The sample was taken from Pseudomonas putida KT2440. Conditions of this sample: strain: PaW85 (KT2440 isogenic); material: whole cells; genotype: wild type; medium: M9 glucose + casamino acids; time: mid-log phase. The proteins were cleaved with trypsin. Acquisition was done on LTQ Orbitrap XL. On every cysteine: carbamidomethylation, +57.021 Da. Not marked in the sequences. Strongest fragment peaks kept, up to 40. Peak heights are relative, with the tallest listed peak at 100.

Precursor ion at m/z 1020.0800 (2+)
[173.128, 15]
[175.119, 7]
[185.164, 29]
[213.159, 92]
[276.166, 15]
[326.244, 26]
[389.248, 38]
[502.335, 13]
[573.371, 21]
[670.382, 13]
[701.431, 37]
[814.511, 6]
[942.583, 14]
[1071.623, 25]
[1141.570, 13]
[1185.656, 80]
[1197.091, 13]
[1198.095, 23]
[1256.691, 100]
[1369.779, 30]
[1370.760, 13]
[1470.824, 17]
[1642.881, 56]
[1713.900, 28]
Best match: IVIAGDTLANEQIQALLTR, 0.99
PTMs: none | Molecular formula: C89H155N25O29 | Theoretical neutral mass: 2038.1423 Da | Bond coverage: 16 of 18 | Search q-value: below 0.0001 | Protein match: Phosphomannomutase/phosphoglucomutase (algC, Q88C93) | Position in protein: 119-137 | Observed mass: 2038.145 Da
Peaks accounted for: 175.119 (y_1); 185.164 (a_2); 213.159 (b_2); 276.166 (y_2); 326.244 (b_3); 389.248 (y_3); 502.335 (y_4); 573.371 (y_5); 670.382 (b_7); 701.431 (y_6); 814.511 (y_7); 942.583 (y_8); 1071.623 (y_9); 1185.656 (y_10); 1256.691 (y_11); 1369.779 (y_12); 1470.824 (y_13); 1642.881 (y_15); 1713.900 (y_16)